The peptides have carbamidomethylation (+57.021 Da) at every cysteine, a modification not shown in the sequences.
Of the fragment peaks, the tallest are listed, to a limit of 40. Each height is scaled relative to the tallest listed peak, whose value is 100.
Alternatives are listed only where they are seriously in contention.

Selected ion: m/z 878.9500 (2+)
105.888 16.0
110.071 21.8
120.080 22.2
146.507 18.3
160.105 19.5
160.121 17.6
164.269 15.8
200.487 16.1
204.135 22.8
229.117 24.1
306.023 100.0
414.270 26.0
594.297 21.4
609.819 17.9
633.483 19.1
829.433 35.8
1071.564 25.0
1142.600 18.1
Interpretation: EGSLDLALEGGVDSPIGK (90%)
Mass error: -2.1 ppm; Intensity explained: 28%; Bonds covered: 5 of 17; Source protein: Harmonin (USH1C, Q9Y6N9); Residues: 461-478; Organism: Homo sapiens; Measured neutral mass: 1755.885 Da
Peak identities: y2 204.14; y4 414.27; y9 829.43; y11 1071.56; y12 1142.60

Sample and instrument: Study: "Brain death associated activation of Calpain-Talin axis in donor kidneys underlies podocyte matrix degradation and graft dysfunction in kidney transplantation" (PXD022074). The origin of the sample is Homo sapiens. Sample details: run type: fraction series; material: kidney cortex biopsy, pooled; fraction: gel slice 11. Proteins were proteolysed with trypsin. Instrument for these spectra: Q Exactive HF.